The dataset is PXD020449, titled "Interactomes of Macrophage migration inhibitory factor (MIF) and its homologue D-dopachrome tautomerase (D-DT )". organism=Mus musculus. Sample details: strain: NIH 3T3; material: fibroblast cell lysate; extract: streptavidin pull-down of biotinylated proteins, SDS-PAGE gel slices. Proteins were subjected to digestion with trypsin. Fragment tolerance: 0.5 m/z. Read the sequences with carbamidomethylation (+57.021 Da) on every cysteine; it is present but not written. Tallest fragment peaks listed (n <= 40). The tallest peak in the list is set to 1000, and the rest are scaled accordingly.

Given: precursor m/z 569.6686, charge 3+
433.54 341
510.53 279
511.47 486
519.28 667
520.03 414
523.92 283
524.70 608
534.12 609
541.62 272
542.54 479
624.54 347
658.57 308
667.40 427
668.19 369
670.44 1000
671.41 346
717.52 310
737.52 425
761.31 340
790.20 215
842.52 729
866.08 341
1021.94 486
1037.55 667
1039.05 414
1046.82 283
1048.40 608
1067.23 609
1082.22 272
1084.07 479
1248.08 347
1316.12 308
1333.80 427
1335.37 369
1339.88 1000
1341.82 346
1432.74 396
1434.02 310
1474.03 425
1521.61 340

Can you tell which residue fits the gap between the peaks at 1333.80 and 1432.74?
Subtraction gives 98.94, which matches the residue mass of valine (V) (99.07).

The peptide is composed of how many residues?
15 amino acid residues.

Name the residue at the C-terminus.
The residue is lysine (K).

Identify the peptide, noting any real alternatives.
{"SVVRLDGDKLIHVQK": 0.99}

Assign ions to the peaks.
b(6) = 670.44, b(8) = 842.52, y(9)(2+) = 519.28, y(9) = 1037.55, y(4) = 511.47, b(10)(2+) = 542.54, b(12)(2+) = 667.40, b(12) = 1333.80, y(6) = 737.52, b(13) = 1432.74, y(5) = 624.54, b(6) isotope = 671.41, y(7)(2+) = 433.54, y(13)(2+) = 761.31, y(9)-H2O(2+) = 510.53

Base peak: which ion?
m/z: 670.44 | Ion: b(6) | Description: the first 6 residues (SVVRLD), charge 1+

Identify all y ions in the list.
y4, y5, y6, y7, y9 and y13.

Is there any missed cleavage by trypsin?
2 skipped, after R4 and K9.

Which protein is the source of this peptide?
Fatty acid-binding protein, brain (Fabp7, P51880), residues 83 to 97.